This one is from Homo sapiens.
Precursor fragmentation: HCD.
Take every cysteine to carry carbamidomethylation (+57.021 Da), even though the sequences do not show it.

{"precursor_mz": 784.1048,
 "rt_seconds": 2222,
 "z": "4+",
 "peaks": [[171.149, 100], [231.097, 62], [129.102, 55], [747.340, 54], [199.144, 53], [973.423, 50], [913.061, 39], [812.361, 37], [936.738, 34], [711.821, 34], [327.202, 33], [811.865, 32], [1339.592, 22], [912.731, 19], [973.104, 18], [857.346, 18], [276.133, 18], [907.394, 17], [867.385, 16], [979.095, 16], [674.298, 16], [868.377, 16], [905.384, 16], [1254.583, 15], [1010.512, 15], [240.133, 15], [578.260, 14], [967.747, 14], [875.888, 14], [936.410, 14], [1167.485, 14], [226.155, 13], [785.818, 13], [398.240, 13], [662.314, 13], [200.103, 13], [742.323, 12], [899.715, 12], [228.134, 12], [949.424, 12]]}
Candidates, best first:
1. VVQAPKEEEEDEQEASEEKASEEEKAW: strong
Mods: none
Formula: C131H201N33O56
Calculated mass: 3132.3895 Da
Error: +0.2 ppm
Intensity explained: 63%
Organism: Homo sapiens
Order not shown by the fragments: P5-E9, E10-D11, S16-K19, A20-E22, E23-K25, A26-W27
Peak labels: [(276.13, "y2+"), (662.31, "y5+"), (949.42, "y8+"), (711.82, "y12++"), (747.34, "y13++"), (811.87, "y14++"), (875.89, "y15++"), (912.73, "y23+++"), (936.41, "y24+++"), (979.10, "y25+++"), (199.14, "b2+"), (327.20, "b3+"), (398.24, "b4+"), (1010.51, "b9+"), (1254.58, "b11+"), (867.39, "y15-NH3++"), (812.36, "b14-NH3++"), (171.15, "a2+"), (200.10, "int(QA)"), (226.16, "int(PK)"), (228.13, "int(VQ)"), (742.32, "int(PKEEEE)"), (913.06, "y23+++ isotope"), (936.74, "y24+++ isotope")]